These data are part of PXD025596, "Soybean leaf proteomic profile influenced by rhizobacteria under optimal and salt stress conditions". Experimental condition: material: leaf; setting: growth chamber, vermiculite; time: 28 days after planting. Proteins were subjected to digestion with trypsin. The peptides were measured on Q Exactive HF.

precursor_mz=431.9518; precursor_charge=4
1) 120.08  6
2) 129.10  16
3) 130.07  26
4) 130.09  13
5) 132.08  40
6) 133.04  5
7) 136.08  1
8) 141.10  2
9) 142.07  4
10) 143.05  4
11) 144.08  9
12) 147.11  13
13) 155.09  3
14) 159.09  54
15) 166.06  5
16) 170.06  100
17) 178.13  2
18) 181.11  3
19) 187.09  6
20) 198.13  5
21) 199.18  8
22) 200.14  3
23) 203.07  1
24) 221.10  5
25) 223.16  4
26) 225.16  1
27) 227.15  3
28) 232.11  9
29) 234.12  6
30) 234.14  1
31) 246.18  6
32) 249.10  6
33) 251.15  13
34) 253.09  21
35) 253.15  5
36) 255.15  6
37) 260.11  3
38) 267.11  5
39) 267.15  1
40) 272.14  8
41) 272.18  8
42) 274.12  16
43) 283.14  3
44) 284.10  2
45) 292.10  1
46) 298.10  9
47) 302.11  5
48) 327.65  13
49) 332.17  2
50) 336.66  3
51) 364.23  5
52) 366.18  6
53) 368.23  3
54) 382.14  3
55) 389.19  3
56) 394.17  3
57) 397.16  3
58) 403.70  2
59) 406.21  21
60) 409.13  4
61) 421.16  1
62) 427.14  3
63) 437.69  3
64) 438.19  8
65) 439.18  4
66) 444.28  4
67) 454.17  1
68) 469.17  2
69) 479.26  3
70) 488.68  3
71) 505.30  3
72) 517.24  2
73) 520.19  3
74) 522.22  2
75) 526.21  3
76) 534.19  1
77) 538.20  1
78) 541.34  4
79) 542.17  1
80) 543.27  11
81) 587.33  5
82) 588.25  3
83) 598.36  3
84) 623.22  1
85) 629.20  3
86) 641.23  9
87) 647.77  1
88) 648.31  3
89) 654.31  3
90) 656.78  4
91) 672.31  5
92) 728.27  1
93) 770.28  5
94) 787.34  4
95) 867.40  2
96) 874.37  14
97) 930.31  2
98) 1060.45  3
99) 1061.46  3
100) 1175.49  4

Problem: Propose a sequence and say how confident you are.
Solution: WILHDWSDEHC(cam)VK
Chance of being right: 0.99

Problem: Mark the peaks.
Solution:
159.09,imm W
406.21,y3
129.10,y1-H2O
874.37,y7
130.09,y1-NH3
147.11,y1
327.65,y5-H2O 2+
543.27,y4
272.18,a2
438.19,y10 3+
272.14,y4 2+
366.18,internal-LHD
246.18,y2
364.23,internal-ILH
672.31,y5
133.04,imm C(cam)
656.78,y10 2+
787.34,y6
1175.49,y9
409.13,internal-EHC(cam)-H2O
1061.46,y8 13C
654.31,y5-H2O
1060.45,y8
479.26,internal-ILHD
397.16,internal-HC(cam)V
394.17,y6 2+
427.14,internal-EHC(cam)
437.69,y7 2+
526.21,internal-EHC(cam)V
336.66,y5 2+
382.14,internal-DEH
389.19,y3-NH3
588.25,y9 2+
522.22,y8-NH3 2+
469.17,internal-SDEH
647.77,y10-H2O 2+
542.17,internal-DEHC(cam)